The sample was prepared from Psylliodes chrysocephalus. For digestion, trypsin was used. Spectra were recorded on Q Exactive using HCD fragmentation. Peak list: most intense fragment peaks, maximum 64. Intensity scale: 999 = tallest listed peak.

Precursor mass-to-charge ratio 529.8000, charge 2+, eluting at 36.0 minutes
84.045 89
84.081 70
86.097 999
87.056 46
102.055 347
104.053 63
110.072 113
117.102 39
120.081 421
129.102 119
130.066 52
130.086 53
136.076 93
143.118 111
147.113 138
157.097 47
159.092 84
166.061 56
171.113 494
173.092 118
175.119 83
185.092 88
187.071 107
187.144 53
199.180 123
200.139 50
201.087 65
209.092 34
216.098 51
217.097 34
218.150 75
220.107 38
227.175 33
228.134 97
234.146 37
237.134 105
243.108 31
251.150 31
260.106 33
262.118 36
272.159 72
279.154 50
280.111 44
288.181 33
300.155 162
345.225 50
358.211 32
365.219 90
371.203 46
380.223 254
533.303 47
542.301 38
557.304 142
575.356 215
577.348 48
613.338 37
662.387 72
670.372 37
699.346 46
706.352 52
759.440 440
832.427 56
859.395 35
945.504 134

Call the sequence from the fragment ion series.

A precursor at m/z 529.8000 with charge 2+ means a neutral mass of 1057.585 Da.

Beginning at water plus a proton (19.018), read the y ions from the C-terminus:
y1 147.113: +128.095 = K
y2 218.150: +71.037 = A
y3 365.219: +147.069 = F
y5 575.356: +210.137 = possibly L/I + P (order not shown)
y6 662.387: +87.031 = S
y7 759.440: +97.053 = P
y(n) 945.504: +186.064 = possibly W, or A + D, or E + G (order not shown)
From the last y ion to the intact peptide (MH+): 113.09 = L/I

The b ladder begins at 1.007 (a proton) and is read from the N-terminus:
b2 171.113: +170.106 = possibly A + V, or G + L/I (order not shown)
b3 300.155: +129.042 = E

b 171.113 plus y 945.504 differs from the neutral mass plus two protons by 57.02 = G

Partial sequence: LGEPS<210.137>FAK. L is written for L/I.

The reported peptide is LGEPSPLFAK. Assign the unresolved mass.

Gap 210.137 -> PL (210.137)
Total: 1057.581 Da calculated, 1057.585 Da from the precursor.

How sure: very high
Explained peaks: 147.113 [y1], 218.150 [y2], 365.219 [y3], 575.356 [y5], 288.181 [y5 2+], 662.387 [y6], 759.440 [y7], 380.223 [y7 2+], 945.504 [y9], 171.113 [b2], 300.155 [b3], 129.102 [y1-H2O], 130.086 [y1-NH3], 200.139 [y2-H2O], 143.118 [a2], 272.159 [a3], 157.097 [PS-CO internal], 185.092 [PS internal], 187.071 [GE internal], 358.211 [PLF internal], 542.301 [PSPLF internal], 613.338 [PSPLFA internal], 84.045 [imm E-H2O], 84.081 [imm K-NH3], 86.097 [imm L/I], 102.055 [imm E], 120.081 [imm F]